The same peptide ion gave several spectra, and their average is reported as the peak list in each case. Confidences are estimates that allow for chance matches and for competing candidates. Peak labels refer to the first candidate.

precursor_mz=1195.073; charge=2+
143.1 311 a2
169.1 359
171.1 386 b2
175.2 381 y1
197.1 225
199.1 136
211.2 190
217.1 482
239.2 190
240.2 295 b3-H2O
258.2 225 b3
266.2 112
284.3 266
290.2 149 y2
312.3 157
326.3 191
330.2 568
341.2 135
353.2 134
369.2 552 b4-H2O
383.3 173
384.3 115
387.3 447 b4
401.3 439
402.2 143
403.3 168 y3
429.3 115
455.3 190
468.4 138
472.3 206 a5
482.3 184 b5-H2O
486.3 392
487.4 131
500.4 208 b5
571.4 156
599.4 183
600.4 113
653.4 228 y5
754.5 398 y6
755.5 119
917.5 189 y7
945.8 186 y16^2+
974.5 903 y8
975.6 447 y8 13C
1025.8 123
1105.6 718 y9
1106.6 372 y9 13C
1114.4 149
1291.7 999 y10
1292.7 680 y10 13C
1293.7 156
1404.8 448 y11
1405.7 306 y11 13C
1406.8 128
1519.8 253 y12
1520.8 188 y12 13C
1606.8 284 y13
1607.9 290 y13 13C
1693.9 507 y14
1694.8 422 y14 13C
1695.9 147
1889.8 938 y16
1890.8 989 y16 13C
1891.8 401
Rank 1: AVSELPVSSDIWMGYTSYLDR
How sure: confident
Modified residues: none | Chemical formula: C107H161N25O35S | Monoisotopic mass: 2388.1308 Da | Intensity explained: 67% | Cleavages seen: 17 of 20

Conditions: Species sampled: Zea mays. For these spectra the fragmentation method was HCD. The fragment scans are low resolution (about ±0.5 m/z).